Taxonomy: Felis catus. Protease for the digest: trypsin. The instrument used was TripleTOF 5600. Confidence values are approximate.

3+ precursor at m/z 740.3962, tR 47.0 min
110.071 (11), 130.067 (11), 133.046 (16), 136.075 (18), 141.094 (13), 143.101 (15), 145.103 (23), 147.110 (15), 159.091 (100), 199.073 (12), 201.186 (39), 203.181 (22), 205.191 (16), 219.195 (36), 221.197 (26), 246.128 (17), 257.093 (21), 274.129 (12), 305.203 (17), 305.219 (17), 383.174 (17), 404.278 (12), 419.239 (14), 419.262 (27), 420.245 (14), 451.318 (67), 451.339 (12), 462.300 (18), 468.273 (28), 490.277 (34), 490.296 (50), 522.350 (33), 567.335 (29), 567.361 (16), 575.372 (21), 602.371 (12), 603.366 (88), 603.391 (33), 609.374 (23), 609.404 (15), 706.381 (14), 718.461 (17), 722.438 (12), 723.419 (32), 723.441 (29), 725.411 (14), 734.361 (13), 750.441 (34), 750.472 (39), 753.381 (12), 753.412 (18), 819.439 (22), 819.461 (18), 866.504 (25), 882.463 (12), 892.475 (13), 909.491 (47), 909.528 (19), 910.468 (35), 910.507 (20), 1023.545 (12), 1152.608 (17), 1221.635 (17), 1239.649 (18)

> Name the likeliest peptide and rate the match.
(+304.21)-NALFC(+57.02)LESAWNSAK(+304.21) [almost certain]

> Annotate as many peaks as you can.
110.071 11 ?
130.067 11 ?
133.046 16 ?
136.075 18 ?
141.094 13 ?
143.101 15 ?
145.103 23 ?
147.110 15 ?
159.091 100 imm W
199.073 12 ?
201.186 39 ?
203.181 22 ?
205.191 16 ?
219.195 36 ?
221.197 26 ?
246.128 17 ?
257.093 21 ?
274.129 12 ?
305.203 17 y3^2+
305.219 17 ?
383.174 17 ?
404.278 12 ?
419.239 14 ?
419.262 27 b1
420.245 14 ?
451.318 67 y1
451.339 12 ?
462.300 18 a2
468.273 28 ?
490.277 34 ?
490.296 50 b2
522.350 33 y2
567.335 29 ?
567.361 16 ?
575.372 21 a3
602.371 12 ?
603.366 88 b3
603.391 33 ?
609.374 23 ?
609.404 15 ?
706.381 14 ?
718.461 17 ?
722.438 12 ?
723.419 32 ?
723.441 29 y4
725.411 14 ?
734.361 13 ?
750.441 34 b4
750.472 39 ?
753.381 12 ?
753.412 18 ?
819.439 22 ?
819.461 18 ?
866.504 25 ?
882.463 12 ?
892.475 13 b5-18
909.491 47 ?
909.528 19 ?
910.468 35 b5
910.507 20 ?
1023.545 12 b6
1152.608 17 b7
1221.635 17 b8-18
1239.649 18 b8

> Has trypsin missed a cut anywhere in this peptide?
It has none.

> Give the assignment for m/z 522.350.
That's y2 at m/z 522.350, in other words the last 2 residues (AK), charge 1+.

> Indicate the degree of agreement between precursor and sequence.
The calculated m/z is 740.3961, so the error is +0.1 ppm.

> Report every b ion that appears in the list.
b1, b2, b3, b4, b5, b6, b7 and b8.